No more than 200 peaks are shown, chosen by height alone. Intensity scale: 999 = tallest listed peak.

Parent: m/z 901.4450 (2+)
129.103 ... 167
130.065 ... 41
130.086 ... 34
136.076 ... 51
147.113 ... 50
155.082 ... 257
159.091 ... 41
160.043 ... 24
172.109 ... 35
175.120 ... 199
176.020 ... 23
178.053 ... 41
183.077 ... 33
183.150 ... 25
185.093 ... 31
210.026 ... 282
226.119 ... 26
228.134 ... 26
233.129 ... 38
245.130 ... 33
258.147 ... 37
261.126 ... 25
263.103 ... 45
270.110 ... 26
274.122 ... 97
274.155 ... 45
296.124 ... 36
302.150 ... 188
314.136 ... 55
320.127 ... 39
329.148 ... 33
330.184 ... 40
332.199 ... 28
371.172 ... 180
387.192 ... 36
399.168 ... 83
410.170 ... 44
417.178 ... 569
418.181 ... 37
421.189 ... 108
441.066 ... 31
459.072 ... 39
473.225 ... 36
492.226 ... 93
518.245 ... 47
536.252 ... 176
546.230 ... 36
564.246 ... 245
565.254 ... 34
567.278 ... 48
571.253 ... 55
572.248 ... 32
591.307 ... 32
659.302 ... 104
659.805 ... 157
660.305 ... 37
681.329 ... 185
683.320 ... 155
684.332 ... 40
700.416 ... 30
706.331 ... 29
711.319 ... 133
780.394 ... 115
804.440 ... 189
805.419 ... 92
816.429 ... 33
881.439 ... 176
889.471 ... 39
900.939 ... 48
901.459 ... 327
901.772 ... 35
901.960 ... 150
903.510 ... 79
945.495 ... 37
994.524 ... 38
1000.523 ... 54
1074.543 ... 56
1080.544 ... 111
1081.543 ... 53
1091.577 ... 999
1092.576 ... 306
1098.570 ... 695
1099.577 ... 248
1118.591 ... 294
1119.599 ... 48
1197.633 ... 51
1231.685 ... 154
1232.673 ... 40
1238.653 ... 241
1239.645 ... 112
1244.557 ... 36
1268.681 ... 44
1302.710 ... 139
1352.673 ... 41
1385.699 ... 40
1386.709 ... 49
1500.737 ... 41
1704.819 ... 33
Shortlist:
- PGFDFFPLTVNYQEK, probability 99%
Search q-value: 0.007; Precursor neutral mass: 1800.875 Da
Peak assignments:
- 1091.577: y9
- 417.178: b4
- 1092.576: y9 M+1
- 155.082: b2
- 564.246: b5
- 1238.653: y10
- 302.150: b3
- 681.329: y5
- 881.439: y7
- 536.252: a5
- 129.103: y1-H2O
- 683.320: a6
- 711.319: b6
- 780.394: y6
- 399.168: b4-H2O
- 1074.543: y9-NH3
- 136.076: immonium Y
- 147.113: y1
- 1386.709: y11 M+1
- 567.278: y4
- 274.155: a3
- 263.103: internal-FD
- 410.170: internal-FDF
- 1500.737: y12
- 1385.699: y11
- 320.127: internal-GFD
- 994.524: y8
- 418.181: b4 M+1
- 258.147: y2-H2O
- 387.192: y3-NH3
- 546.230: b5-H2O
- 130.086: y1-NH3
- 565.254: b5 M+1
- 245.130: internal-FP
- 1704.819: y14

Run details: Protease used: trypsin. Measurements were performed with Q Exactive as the instrument.